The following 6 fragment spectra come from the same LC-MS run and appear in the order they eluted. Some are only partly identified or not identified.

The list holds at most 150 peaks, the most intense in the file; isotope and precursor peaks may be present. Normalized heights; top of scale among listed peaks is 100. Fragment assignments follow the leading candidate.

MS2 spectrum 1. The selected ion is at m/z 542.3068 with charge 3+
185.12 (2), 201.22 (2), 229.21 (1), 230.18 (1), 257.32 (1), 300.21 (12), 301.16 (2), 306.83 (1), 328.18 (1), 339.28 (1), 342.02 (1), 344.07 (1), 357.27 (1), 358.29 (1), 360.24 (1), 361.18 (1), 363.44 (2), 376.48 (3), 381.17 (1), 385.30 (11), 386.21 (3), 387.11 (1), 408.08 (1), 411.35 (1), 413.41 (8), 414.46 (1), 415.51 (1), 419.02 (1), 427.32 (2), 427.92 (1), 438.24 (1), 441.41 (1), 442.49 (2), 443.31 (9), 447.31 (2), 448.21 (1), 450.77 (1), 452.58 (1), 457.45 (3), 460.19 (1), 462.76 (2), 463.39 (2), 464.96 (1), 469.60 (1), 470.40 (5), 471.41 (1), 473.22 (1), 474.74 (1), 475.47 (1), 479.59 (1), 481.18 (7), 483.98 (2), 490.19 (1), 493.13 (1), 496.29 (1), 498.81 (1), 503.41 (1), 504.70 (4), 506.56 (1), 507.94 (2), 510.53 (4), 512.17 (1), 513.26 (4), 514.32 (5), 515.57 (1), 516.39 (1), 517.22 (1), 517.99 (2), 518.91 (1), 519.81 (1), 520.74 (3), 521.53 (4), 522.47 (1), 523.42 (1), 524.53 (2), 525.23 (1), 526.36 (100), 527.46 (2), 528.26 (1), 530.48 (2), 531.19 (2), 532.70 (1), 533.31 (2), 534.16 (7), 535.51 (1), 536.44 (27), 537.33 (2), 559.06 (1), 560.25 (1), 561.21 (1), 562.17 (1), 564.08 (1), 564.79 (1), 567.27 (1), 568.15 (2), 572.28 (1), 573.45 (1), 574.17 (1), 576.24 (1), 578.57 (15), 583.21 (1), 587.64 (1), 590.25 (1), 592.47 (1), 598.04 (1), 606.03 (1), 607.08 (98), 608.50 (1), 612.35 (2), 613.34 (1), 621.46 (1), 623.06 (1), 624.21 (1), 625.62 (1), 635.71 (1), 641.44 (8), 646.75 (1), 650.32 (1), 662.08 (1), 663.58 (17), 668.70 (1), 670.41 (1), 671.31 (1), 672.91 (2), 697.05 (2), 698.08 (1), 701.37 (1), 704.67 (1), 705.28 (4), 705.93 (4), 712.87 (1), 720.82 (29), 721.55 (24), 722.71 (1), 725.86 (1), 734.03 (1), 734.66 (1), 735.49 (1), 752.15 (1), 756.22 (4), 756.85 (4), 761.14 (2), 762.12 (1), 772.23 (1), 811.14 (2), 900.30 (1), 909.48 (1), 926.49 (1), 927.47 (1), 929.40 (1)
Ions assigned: 376.48 [y1], 363.44 [y4++], 578.57 [y8++], 607.08 [y9++], 663.58 [y10++], 720.82 [y11++], 185.12 [b2], 300.21 [b3], 413.41 [b4], 470.40 [b5], 385.30 [a4], 536.44 [precursor-H2O+++], 414.46 [b4 13C], 471.41 [b5 13C]
Candidate: LADIGAC[Carbamidomethyl]AQIVHK[TMT6plex]
Estimated probability: 99%
Mods: carbamidomethylation on C7 and a TMT 6/10/11-plex tag on K13
Precursor mass error: +1.0 ppm
Protein match: Cystathionine gamma-lyase (Cth, Q8VCN5)
Neutral mass: 1623.899 Da
Residues whose order the peaks leave open: L1-A2, A6-Q9, I10-H12

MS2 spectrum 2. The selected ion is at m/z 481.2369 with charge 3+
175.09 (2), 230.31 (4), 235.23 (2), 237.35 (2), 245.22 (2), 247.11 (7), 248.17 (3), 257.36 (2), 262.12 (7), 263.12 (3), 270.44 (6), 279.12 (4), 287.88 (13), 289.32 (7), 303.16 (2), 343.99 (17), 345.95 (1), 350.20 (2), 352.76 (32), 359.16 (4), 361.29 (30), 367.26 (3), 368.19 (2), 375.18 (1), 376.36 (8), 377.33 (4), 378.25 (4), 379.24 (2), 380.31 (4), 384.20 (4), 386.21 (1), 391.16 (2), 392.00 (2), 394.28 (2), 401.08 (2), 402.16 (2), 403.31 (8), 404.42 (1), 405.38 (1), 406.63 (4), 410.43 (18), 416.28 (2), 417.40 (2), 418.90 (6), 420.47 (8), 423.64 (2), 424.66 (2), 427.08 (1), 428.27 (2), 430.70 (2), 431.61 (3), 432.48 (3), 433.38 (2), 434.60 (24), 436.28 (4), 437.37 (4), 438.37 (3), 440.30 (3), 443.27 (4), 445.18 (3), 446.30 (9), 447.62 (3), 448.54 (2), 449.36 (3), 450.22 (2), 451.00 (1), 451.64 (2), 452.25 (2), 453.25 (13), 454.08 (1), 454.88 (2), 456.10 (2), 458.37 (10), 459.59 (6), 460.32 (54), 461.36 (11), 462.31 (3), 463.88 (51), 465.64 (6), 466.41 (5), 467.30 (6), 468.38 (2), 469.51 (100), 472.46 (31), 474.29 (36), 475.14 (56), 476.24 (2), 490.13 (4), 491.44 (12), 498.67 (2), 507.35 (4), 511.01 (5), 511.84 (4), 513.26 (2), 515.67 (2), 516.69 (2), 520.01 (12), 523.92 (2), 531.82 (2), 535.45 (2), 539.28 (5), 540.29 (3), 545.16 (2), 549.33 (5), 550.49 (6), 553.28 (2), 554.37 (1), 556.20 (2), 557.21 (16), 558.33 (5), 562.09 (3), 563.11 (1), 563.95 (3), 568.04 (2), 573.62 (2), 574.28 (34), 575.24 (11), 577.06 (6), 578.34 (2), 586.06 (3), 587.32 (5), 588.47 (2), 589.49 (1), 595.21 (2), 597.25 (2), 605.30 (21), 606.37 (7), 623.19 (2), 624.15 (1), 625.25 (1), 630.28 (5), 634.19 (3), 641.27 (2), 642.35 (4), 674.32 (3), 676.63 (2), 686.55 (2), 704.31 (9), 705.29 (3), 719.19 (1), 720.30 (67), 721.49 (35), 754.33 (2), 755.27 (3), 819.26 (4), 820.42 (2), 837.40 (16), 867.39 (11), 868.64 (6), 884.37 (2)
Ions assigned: 175.09 [y1], 403.31 [y3], 460.32 [y4], 574.28 [y5], 287.88 [y5++], 361.29 [y6++], 474.29 [b2], 605.30 [b3], 720.30 [b4], 867.39 [b5], 434.60 [b5++], 491.44 [b6++], 520.01 [b7++], 557.21 [y5-NH3], 704.31 [y6-NH3], 587.32 [b3-H2O], 446.30 [a2], 475.14 [precursor-H2O+++], 404.42 [y3 13C], 461.36 [y4 13C], 558.33 [y5-NH3 13C], 575.24 [y5 13C], 588.47 [b3-H2O 13C], 606.37 [b3 13C], 705.29 [y6-NH3 13C], 721.49 [b4 13C]
Candidate: [TMT6plex]-LMMDFNGNNR picked at isotope +1
Estimated probability: 99%
Mods: a TMT 6/10/11-plex tag on the N-terminus
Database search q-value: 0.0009
Protein match: APOBEC1 complementation factor (A1cf, Q5YD48)
Neutral mass: 1440.689 Da (M+1 peak)
Residues whose order the peaks leave open: L1-M2

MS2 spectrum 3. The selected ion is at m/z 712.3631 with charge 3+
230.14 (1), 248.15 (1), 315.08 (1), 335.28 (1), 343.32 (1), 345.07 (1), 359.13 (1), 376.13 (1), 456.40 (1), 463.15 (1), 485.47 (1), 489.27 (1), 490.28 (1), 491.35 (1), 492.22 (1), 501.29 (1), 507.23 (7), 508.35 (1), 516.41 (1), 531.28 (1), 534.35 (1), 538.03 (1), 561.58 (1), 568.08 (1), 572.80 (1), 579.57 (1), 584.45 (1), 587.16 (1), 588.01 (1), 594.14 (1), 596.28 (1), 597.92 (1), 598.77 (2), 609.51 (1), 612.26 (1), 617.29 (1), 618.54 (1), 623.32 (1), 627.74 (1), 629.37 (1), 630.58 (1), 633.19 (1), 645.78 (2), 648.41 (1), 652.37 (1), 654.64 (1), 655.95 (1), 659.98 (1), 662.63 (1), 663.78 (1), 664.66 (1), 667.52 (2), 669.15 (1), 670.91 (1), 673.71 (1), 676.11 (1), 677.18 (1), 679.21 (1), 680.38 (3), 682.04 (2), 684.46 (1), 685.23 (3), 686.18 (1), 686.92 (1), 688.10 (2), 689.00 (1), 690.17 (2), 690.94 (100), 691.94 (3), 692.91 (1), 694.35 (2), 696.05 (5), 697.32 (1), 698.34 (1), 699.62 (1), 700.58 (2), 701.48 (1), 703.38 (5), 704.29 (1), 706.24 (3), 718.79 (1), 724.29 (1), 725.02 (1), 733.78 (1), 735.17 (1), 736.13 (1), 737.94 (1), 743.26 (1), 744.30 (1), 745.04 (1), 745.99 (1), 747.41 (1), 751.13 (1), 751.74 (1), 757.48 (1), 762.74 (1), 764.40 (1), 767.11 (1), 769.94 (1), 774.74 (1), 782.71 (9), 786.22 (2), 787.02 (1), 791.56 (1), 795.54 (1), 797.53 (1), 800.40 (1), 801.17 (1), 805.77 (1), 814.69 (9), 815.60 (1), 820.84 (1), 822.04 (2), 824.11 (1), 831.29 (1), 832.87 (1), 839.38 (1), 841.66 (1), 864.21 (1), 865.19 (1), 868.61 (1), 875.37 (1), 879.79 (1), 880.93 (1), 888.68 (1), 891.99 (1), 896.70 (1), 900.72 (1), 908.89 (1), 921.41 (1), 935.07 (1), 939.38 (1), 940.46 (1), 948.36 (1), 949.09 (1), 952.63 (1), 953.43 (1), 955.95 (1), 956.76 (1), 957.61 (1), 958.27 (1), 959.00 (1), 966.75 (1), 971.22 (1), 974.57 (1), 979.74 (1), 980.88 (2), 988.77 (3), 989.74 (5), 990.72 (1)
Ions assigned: -
Candidate: unknown
Neutral mass: 2134.067 Da

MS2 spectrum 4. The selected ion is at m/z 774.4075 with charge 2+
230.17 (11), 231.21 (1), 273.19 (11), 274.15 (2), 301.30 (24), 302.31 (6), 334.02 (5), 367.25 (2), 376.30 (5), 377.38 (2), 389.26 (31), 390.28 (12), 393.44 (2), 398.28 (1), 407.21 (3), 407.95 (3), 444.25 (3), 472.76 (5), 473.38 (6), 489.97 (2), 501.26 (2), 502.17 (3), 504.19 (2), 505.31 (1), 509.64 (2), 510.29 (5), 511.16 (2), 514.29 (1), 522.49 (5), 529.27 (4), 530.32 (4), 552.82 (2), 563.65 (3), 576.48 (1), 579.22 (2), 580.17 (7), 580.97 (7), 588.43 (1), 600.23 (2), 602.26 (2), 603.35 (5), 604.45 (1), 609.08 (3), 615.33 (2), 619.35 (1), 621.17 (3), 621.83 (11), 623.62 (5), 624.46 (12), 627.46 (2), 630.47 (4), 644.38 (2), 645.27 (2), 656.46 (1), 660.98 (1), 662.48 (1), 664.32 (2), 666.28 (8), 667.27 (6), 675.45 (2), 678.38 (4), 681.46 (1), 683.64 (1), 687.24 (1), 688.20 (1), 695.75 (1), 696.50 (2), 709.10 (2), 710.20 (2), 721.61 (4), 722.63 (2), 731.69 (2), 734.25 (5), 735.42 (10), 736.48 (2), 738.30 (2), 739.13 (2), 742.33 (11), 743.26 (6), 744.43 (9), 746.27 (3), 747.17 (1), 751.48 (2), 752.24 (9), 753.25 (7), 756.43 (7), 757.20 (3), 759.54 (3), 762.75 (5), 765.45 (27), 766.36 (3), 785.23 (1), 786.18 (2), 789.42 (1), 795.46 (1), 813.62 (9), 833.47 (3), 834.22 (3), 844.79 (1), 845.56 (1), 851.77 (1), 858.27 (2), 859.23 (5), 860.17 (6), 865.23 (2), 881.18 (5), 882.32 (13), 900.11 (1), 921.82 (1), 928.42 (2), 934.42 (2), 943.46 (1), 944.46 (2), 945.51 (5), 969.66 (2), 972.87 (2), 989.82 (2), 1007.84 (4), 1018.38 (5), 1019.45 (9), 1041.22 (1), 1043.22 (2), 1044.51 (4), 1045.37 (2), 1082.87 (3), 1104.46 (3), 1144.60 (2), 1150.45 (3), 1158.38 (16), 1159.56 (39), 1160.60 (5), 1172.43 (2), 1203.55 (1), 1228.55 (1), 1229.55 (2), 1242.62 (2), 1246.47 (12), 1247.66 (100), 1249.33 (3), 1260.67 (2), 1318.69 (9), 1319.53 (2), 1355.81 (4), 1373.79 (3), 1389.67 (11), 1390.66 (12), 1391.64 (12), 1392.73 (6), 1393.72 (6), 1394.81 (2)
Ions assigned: 389.26 [y3], 504.19 [y4], 603.35 [y5], 734.25 [y6], 1018.38 [y8], 1246.47 [y10], 301.30 [b1], 529.27 [b3], 666.28 [b4], 813.62 [b5], 1158.38 [b8], 273.19 [a1], 501.26 [a3], 390.28 [y3 13C], 604.45 [y5 13C]
Candidate: [TMT6plex]-APMHFMVDTLR picked at isotope +1
Estimated probability: 99%
Mods: a TMT 6/10/11-plex tag on the N-terminus
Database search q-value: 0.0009
Protein match: Serine hydrolase-like protein (Serhl, Q9EPB5)
Neutral mass: 1546.800 Da (M+1 peak)
Residues whose order the peaks leave open: P2-M3, T9-R11

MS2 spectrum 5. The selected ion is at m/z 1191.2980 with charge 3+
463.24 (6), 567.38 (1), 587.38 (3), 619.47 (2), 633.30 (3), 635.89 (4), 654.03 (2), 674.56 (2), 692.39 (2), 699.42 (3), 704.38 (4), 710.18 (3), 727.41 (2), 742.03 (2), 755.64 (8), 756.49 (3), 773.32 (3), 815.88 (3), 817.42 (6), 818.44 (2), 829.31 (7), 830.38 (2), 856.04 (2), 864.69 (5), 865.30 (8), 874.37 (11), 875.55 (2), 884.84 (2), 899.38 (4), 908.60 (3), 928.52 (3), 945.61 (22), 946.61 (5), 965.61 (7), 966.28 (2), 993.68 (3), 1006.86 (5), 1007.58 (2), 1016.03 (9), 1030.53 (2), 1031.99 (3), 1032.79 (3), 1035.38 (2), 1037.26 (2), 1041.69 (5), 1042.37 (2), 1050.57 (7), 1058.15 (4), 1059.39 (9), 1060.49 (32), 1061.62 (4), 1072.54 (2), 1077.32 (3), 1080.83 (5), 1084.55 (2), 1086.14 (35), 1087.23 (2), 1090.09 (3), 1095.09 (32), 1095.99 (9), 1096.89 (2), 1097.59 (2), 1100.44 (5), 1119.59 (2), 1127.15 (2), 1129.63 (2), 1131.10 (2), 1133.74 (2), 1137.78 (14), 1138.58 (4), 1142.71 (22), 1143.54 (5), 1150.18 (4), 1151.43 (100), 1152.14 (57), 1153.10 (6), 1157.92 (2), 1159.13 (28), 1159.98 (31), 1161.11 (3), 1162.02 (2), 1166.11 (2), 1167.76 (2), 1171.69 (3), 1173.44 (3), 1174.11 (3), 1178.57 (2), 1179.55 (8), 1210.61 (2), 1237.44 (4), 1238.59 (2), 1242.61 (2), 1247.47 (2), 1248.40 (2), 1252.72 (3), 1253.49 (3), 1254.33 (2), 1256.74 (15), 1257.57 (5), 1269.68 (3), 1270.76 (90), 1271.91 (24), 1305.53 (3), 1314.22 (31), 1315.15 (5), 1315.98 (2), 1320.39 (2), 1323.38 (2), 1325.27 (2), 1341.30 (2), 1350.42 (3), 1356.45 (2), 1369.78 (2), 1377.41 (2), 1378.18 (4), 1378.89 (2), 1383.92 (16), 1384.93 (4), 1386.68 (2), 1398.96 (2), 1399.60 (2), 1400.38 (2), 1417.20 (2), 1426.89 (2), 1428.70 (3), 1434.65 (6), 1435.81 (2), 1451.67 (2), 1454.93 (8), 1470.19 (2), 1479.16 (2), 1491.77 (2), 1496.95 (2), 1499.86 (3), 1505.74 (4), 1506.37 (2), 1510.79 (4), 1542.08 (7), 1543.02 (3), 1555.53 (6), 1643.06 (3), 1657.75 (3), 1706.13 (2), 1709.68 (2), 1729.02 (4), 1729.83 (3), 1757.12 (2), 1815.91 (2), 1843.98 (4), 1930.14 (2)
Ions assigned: 463.24 [y2], 633.30 [y4], 704.38 [y5], 817.42 [y6], 945.61 [y7], 1060.49 [y8], 1270.76 [y10], 1383.92 [y11], 1454.93 [y12], 1643.06 [y14], 1757.12 [y15], 1843.98 [y16], 1400.38 [y24++], 773.32 [b5], 874.37 [b6], 1100.44 [b8], 1510.79 [b11], 1657.75 [b12], 1815.91 [b14], 908.60 [b14++], 965.61 [b15++], 1016.03 [b16++], 1059.39 [b17++], 1095.09 [b18++], 1151.43 [b19++], 1256.74 [b21++], 1314.22 [b22++], 1378.18 [b23++], 1505.74 [b26++], 1252.72 [y10-H2O], 1159.13 [y20-H2O++], 1086.14 [b18-H2O++], 1142.71 [b19-H2O++], 755.64 [b11++ or b5-H2O], 818.44 [y6 13C], 875.55 [b6 13C], 946.61 [y7 13C], 1061.62 [y8 13C], 1271.91 [y10 13C], 1384.93 [y11 13C]
Candidate: [TMT6plex]-EVESVTPEHC[Carbamidomethyl]IFASNTSALPIN[Deamidated]QIAAVSK[TMT6plex]
Estimated probability: 95%
Mods: a TMT 6/10/11-plex tag on the N-terminus, carbamidomethylation on C10, deamidation on N22 and a TMT 6/10/11-plex tag on K29
Precursor mass error: +2.1 ppm
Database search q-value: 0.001
Protein match: Trifunctional enzyme subunit alpha, mitochondrial (Hadha, Q8BMS1)
Neutral mass: 3570.872 Da
Residues whose order the peaks leave open: E1-V5, P7-E8, H9-I11, P20-I21, S28-K29

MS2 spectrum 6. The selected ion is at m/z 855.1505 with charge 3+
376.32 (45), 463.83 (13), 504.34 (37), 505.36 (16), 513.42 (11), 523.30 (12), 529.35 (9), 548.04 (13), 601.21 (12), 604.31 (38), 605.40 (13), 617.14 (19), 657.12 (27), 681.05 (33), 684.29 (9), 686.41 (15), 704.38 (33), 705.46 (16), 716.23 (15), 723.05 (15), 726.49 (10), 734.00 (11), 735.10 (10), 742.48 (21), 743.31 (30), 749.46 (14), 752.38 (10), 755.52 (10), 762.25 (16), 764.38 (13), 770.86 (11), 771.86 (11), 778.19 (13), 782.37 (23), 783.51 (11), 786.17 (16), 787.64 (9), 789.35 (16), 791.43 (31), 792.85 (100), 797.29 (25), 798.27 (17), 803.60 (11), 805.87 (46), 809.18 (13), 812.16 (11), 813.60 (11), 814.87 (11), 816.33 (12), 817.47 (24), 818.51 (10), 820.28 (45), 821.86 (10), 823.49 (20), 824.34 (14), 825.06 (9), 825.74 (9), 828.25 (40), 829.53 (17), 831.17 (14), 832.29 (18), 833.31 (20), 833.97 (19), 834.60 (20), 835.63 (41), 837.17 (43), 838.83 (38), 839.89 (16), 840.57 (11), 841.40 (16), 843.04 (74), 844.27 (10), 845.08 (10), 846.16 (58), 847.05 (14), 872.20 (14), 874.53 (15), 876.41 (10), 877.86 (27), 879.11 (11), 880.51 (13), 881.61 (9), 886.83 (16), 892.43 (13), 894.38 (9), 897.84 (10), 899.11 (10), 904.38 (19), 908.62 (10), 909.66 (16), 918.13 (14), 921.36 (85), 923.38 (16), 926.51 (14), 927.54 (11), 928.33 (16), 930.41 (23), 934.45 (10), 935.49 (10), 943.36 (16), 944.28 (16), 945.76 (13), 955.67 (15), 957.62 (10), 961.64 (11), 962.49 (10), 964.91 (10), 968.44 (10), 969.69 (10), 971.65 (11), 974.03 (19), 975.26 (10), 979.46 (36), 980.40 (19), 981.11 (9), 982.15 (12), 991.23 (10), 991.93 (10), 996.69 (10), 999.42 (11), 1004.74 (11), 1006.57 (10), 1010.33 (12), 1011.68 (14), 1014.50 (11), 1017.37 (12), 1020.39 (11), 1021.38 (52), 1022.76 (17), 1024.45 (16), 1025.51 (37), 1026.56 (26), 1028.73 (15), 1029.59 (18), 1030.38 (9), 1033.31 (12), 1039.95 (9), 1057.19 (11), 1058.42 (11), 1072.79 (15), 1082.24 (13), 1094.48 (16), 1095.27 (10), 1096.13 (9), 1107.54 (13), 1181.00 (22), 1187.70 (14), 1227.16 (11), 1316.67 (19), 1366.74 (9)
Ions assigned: 376.32 [y1], 504.34 [y2], 704.38 [y4], 791.43 [y5], 892.43 [y6], 979.46 [y7], 726.49 [b6], 926.51 [b8], 1025.51 [b9], 743.31 [b14++], 792.85 [b15++], 604.31 [b11-H2O++], 505.36 [y2 13C], 705.46 [y4 13C], 980.40 [y7 13C], 1026.56 [b9 13C]
Candidate: [TMT6plex]-AILGAAAEVSLSDGVSTSSLQK[TMT6plex] picked at isotope +1
Estimated probability: 90%
Mods: a TMT 6/10/11-plex tag on the N-terminus and a TMT 6/10/11-plex tag on K22
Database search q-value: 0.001
Protein match: Liprin-beta-1 (Ppfibp1, Q8C8U0)
Neutral mass: 2562.430 Da (M+1 peak)
Residues whose order the peaks leave open: A1-A6, A7-E8, S10-G14, S19-L20

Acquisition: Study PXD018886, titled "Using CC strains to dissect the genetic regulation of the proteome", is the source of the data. The sample is from Mus musculus. Liver proteomes from male and female mice of 58 Collaborative Cross inbred strains were profiled to study genetic and sex regulation of protein abundance and map protein QTLs. Samples were multiplexed in twelve TMT11plex sets with a pooled reference channel, each fractionated before LC-MS/MS. Sample conditions: material: liver; strain: Collaborative Cross inbred strains (mixed); mixed: 10 Collaborative Cross mice of both sexes plus pooled reference channel. Proteins were digested with trypsin. Acquisition details: instrument Orbitrap Fusion Lumos, fragmentation CID. Fragment masses are of low resolution, good to about 0.5 m/z.